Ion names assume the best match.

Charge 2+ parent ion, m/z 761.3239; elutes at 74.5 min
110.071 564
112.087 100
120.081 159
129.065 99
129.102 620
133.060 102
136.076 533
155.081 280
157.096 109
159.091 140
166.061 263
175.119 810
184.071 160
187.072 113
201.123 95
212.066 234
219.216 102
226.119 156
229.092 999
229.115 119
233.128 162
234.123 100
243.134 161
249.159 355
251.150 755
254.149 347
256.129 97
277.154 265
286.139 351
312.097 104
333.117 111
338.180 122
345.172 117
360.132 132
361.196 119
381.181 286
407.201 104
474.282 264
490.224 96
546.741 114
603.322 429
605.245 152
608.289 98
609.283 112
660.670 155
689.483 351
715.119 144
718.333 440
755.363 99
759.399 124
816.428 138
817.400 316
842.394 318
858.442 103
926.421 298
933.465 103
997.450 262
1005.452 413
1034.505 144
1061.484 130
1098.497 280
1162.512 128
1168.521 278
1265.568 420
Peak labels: 229.092: b2 | 129.102: y1-18 | 381.181: y3 | 212.066: b2-17 | 120.081: immonium F | 360.132: b3 | 1162.512: y10 | 609.283: y5
Suggested sequence: NNMTASM[Oxidation]FDLSM[Oxidation]K
Confidence: highly likely
Monoisotopic mass: 1520.6309 Da
Intensity explained: 17%
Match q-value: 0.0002
Stretches of unproven order: T4-F8, D9-L10, S11-K13

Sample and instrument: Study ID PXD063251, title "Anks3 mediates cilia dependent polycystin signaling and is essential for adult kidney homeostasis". Sample species: Mus musculus. Sample conditions: strain: Pkd1 flox/flox; Pax8rtTA; TetOCre; material: primary kidney cell culture; extract: anti-Anks3 immunoprecipitate, 75 kDa gel band. Digest: trypsin. Instrument = Q Exactive Plus.